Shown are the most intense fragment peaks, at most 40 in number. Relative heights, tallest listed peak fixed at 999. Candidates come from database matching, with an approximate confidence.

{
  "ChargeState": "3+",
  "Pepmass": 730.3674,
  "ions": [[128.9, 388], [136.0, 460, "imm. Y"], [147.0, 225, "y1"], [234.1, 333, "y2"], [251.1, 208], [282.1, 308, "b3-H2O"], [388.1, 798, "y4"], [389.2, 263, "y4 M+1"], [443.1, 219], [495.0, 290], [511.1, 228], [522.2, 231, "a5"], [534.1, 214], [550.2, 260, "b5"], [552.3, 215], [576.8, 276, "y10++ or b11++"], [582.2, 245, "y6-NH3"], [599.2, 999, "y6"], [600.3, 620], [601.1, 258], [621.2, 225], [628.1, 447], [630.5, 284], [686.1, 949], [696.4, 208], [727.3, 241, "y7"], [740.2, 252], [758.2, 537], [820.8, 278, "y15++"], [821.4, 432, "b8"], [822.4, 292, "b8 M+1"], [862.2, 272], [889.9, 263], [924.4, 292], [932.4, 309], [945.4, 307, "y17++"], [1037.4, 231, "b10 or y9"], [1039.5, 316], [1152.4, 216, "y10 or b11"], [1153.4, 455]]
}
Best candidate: LSVLHDGVDTDYFKPNPGSK, very strong, 99%
Elemental formula: C98H149N25O32 | Precursor error: +0.1 ppm | Cleavages seen: 8 of 19 | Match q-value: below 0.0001 | Precursor neutral mass: 2188.080 Da

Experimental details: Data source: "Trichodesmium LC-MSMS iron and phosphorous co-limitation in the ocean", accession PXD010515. The origin of the sample is Trichodesmium erythraeum IMS101. Cleaved with trypsin. The peptides were measured on Orbitrap Fusion. Expect fragment mass errors of up to 0.5 m/z.